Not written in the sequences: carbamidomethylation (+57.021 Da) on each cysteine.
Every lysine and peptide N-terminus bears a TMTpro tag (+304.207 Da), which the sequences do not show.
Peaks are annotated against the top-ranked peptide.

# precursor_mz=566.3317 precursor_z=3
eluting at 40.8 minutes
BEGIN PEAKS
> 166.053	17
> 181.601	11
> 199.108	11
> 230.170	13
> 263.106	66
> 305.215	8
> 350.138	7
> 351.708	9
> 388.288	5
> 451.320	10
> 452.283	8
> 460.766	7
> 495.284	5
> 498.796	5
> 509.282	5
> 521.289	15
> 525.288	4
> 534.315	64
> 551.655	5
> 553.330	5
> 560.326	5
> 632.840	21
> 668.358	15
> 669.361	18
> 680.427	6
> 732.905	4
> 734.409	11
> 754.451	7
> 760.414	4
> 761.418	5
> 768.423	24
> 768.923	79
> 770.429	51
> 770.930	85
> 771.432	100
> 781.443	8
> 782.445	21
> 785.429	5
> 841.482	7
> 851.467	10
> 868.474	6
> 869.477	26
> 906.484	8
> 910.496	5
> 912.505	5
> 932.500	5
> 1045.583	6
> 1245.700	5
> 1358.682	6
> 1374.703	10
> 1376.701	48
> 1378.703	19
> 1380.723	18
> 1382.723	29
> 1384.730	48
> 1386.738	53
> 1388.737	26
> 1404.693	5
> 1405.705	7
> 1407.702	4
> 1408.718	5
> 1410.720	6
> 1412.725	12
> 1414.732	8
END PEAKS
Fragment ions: y1 = 451.320, y4 = 680.427, y6 = 932.500, y7 = 1045.583, y9 = 1245.700, b1 = 452.283, b2 = 553.330, prec-H2O+++ = 560.326, tag ion = 305.215
Proposed peptides: {"FTVLTESAAK, carrying a sodium ion in place of a proton (+21.982 Da) at an undetermined site": "possible"}
Neutral mass: 1695.973 Da

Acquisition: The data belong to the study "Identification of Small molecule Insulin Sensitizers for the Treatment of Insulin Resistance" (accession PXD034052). Source species: Mus musculus. Reduction, alkylation, SP3 cleanup, trypsin/Lys-C digestion, TMTpro-16plex labelling, pooling, basic pH reverse-phase fractionation (24 fractions, 12 analysed), stage-tip desalting, LC-MS/MS on Orbitrap Eclipse. The sample: multiplex: pooled TMTpro-16plex channels of mixed experimental conditions. The digestion used trypsin. Fragment spectra were generated by HCD and measured on Orbitrap Eclipse.